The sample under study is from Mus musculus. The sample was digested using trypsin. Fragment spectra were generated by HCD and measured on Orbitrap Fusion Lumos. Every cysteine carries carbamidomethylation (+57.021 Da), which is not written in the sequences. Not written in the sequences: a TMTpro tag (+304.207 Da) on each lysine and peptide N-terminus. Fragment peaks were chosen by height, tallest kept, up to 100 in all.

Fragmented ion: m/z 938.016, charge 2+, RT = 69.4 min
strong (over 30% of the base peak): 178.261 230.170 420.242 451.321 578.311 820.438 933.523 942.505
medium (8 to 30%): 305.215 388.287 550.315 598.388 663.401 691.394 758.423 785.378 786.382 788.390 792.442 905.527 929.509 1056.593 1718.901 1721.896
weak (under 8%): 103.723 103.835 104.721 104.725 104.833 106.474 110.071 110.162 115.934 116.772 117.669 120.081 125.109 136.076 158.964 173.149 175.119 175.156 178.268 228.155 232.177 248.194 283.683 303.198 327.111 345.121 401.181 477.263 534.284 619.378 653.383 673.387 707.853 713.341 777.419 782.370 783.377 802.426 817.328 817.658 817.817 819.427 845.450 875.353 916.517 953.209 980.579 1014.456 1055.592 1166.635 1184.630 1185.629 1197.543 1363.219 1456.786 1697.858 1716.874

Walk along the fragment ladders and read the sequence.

The precursor ion (m/z 938.016, charge 2+) has a neutral mass of 1874.017 Da.

Beginning at water plus a proton (19.018), read the y ions from the C-terminus:
y1 451.321: +432.303 = K(+304.21)
y2 598.388: +147.067 = F
y3 758.423: +160.035 = C(+57.02)
y4 845.450: +87.027 = S
y5 942.505: +97.055 = P
y6 1055.592: +113.087 = L/I
y7 1184.630: +129.038 = E
Interval from the last y ion to the full peptide (MH+): 690.39 = a gap, left open

Start at 1.007 (a proton) and follow the b series from the N-terminus:
b1 420.242: +419.235 = D with the terminal +304.21
b2 477.263: +57.021 = G
b3 578.311: +101.048 = T
b4 691.394: +113.083 = L/I
b5 820.438: +129.044 = E
b6 933.523: +113.085 = L/I

The peptide assignment is DGTIEIPSCFK, for which the calculated mass is 1874.010 Da. Note that the steps do not separate L from I.

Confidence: high
Matched peaks:
imm(F) 120.081
intact tag 305.215
int. PSC-H2O 327.111
int. PSC 345.121
b1 420.242
y1 451.321
b2 477.263
a3 550.315
b3 578.311
y2 598.388
a4 663.401
b4-H2O 673.387
b4 691.394
y3 758.423
a5 792.442
b5-H2O 802.426
b5 820.438
y4 845.450
a6 905.527
precursor-NH3 2+ 929.509
b6 933.523
y5 942.505
y6 1055.592
y6 isotope 1056.593
y7 1184.630